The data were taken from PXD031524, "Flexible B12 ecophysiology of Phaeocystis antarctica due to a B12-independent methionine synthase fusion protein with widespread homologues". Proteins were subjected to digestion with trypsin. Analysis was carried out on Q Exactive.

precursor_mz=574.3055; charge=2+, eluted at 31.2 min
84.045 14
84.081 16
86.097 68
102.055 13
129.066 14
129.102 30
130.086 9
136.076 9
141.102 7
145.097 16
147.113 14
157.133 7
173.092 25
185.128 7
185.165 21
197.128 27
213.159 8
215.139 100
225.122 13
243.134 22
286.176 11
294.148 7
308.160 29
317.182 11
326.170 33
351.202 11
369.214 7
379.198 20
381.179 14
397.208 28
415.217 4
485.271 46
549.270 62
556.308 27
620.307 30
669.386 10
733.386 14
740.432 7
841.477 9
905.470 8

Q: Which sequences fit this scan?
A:
- EITALAPASM(ox)K - 0.99

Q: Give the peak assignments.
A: {"a2": 215.139, "L/I immonium": 86.097, "y5": 549.270, "y5-CH4SO": 485.271, "b3-H2O": 326.170, "y6": 620.307, "y1-H2O": 129.102, "b4-H2O": 397.208, "y6-CH4SO": 556.308, "internal TA": 173.092, "b2": 243.134, "internal TA-CO": 145.097, "K-NH3 immonium": 84.081, "y3": 381.179, "y7": 733.386, "E-H2O immonium": 84.045, "y1": 147.113, "b2-H2O": 225.122, "a1": 102.055, "internal ITA": 286.176, "y3-CH4SO": 317.182, "y1-NH3": 130.086, "y9-CH4SO": 841.477, "y9": 905.470, "internal AL-CO": 157.133, "y8-CH4SO": 740.432, "internal AL": 185.128, "y2": 294.148, "b4": 415.217}

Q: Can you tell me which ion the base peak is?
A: What appears at m/z 215.139 is a2, namely the first 2 residues (EI), charge 1+, minus CO.

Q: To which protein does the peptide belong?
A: Actin (PANT1444_LOCUS18605, A0A6T7U5C1), residues 317 to 327.

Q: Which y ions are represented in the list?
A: y1, y2, y3, y5, y6, y7 and y9.